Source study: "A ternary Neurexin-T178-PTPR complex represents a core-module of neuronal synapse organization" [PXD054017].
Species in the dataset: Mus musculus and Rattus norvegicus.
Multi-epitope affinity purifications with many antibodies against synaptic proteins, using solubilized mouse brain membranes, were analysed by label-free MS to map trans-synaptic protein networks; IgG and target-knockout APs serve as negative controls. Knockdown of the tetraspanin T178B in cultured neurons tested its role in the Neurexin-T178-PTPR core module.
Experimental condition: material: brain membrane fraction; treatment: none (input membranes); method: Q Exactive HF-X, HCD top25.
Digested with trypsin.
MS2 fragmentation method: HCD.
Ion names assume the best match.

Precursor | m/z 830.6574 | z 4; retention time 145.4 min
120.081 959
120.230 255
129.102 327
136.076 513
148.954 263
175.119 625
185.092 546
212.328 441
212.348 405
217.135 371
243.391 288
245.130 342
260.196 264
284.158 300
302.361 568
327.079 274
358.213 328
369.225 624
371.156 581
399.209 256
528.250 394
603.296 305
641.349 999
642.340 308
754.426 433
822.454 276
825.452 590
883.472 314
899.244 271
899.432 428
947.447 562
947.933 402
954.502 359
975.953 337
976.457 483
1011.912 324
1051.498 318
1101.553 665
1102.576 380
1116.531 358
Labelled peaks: 120.081 (F immonium), 175.119 (y1), 185.092 (b2), 217.135 (internal-PF-CO), 245.130 (internal-PF), 284.158 (b3), 358.213 (internal-PFL), 371.156 (internal-PSAD), 399.209 (y3), 528.250 (y4), 641.349 (b6), 825.452 (y7), 947.447 (y16++), 947.933 (y16++ isotope), 954.502 (y8), 975.953 (y17++), 976.457 (y17++ isotope), 1101.553 (y9)
Best candidate: SPVPFLLGTSPSADGPDSFSC(+57.02)VFEAILESHR
Confidence: strong
Modified residues: carbamidomethylation on C21; Calculated mass: 3318.5867 Da; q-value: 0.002; Organism: Mus musculus; Order not shown by the fragments: S1-P2, P4-L6, L7-D14, P16-V22, A25-L27, S29-H30